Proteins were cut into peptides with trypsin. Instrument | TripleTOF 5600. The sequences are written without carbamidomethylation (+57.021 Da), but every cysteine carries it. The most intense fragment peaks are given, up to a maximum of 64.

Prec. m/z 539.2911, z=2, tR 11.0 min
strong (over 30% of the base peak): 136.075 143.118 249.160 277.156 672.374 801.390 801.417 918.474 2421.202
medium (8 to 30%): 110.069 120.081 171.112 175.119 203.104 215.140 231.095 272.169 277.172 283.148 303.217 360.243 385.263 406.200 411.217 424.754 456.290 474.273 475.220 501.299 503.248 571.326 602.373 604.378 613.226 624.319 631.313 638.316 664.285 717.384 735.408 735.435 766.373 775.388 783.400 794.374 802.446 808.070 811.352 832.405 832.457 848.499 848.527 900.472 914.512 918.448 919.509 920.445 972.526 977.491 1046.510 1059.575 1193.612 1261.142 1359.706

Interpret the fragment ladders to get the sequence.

In neutral form, the 2+ precursor at m/z 539.2911 has a mass of 1076.568 Da.

y fragments, read from the C-terminus, starting with one water and one proton (19.018):
y1 175.119: +156.101 = R
y2 272.169: +97.050 = P
y3 385.263: +113.094 = L/I
y4 456.290: +71.027 = A
y5 571.326: +115.036 = D
y6 672.374: +101.048 = T
y7 801.417: +129.043 = E
y8 914.512: +113.095 = L/I
Gap from the last y ion to MH+: 163.06 = Y

b ions: N-terminus first, starting mass one proton (1.007):
b2 277.156: +276.149 = a mass that would fit L/I + Y
b3 406.200: +129.044 = E

Spectrum assigned to YLETDALPR (calc. 1076.550 Da). The steps do not tell L from I, so the letters chosen there are not shown by the ladders.

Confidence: 99%
Labelled peaks: 801.417 [y7] | 249.160 [a2] | 672.374 [y6] | 136.075 [imm Y] | 277.156 [b2] | 914.512 [y8] | 571.326 [y5] | 272.169 [y2] | 175.119 [y1] | 456.290 [y4] | 406.200 [b3] | 385.263 [y3] | 783.400 [y7-H2O]